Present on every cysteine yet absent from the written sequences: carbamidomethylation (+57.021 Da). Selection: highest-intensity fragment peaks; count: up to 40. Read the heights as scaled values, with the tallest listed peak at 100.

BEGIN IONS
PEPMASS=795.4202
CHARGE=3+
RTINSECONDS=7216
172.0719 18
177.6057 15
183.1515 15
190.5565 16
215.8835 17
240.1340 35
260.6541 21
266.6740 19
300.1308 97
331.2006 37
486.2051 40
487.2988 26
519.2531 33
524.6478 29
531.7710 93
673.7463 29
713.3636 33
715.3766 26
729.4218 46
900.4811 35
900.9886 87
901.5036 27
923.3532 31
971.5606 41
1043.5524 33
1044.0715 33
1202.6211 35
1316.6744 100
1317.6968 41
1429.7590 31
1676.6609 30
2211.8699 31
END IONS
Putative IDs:
* NGQWVGTVLLNACEIIERPSK (99%)
PTMs: only the fixed ones
Chemical formula: C104H170N30O32S
Monoisotopic mass: 2383.2318 Da
Precursor mass error: +2.9 ppm
Matched intensity: 44%
Organism: Mus musculus
Measured neutral mass: 2383.239 Da
Annotation: 172.07 b2 | 300.13 b3 | 331.20 y3 | 486.21 b4 | 487.30 y4 | 715.38 y12++ | 729.42 y6 | 900.48 y16++ | 971.56 y8 | 1202.62 y10 | 1316.67 y11 | 1429.76 y12

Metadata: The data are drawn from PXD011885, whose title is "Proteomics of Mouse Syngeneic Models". Organism of origin: Mus musculus. The sample: strain: F9; tumor type: teratocarcinoma; extract: membrane-enriched fraction. Proteolysis: trypsin. The mass spectrometer used was Q Exactive, with HCD as the fragmentation method.